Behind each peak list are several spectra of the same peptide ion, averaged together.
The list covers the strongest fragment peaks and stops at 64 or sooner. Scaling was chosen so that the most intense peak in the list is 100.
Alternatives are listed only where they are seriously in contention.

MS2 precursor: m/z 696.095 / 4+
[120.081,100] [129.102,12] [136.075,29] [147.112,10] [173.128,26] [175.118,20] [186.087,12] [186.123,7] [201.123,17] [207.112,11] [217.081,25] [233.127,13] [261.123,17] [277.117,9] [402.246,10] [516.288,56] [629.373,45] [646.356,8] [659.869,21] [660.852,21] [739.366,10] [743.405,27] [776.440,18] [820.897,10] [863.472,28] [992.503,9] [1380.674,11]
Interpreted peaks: imm F 120.081, imm Y 136.075, y1+ 175.118, DT internal 217.081, PY-CO internal 233.127, PY internal 261.123, FE internal 277.117, y3+ 402.246, y4+ 516.288, y5+ 629.373, y6+ 776.440, y7+ 863.472, y8+ 992.503
Peptide: QVDTSTRTHNLEPYFESFINNLR
Assignment confidence: 0.90
Elemental formula: C122H185N35O40
Calculated monoisotopic mass: 2780.3518 Da
Matched intensity: 65%
Order taken from the database: Q1-F15, N21-L22

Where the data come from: Sampled organism(s): Homo sapiens. MS2 fragmentation method: HCD.